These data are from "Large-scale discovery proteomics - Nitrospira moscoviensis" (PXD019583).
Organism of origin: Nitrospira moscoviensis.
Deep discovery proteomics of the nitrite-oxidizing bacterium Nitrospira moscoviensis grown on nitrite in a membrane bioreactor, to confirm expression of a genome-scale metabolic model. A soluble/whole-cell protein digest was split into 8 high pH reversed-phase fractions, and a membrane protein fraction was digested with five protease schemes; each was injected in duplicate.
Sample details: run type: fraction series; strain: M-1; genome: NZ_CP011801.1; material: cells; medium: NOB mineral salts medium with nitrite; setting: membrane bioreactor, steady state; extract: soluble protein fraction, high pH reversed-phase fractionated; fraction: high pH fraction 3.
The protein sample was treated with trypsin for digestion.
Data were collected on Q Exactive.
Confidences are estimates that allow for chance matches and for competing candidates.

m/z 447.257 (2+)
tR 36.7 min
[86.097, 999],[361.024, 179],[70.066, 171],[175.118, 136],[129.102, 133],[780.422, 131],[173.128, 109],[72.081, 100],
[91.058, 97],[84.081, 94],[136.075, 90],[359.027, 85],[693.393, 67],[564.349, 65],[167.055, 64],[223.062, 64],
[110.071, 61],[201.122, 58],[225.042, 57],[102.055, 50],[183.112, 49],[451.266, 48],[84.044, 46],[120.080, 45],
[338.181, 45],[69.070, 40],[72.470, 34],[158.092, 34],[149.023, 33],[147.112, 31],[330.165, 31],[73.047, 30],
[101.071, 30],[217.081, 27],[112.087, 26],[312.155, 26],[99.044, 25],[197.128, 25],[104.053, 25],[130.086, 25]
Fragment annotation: 175.118 -> y1; 338.181 -> y2; 451.266 -> y3; 564.349 -> y4; 693.393 -> y5; 780.422 -> y6; 201.122 -> b2; 330.165 -> b3; 158.092 -> y1-NH3; 183.112 -> b2-H2O; 312.155 -> b3-H2O; 173.128 -> a2; 217.081 -> internal-SE; 84.044 -> immonium E-H2O; 86.097 -> immonium L/I; 102.055 -> immonium E; 112.087 -> immonium R-NH3; 136.075 -> immonium Y
Top hit: ISEILYR, probability 99%
PTMs: none
Matched intensity: 58%
Backbone bonds with an ion: 6 of 6
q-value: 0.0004
Species: Nitrospira moscoviensis
Stretches of unproven order: none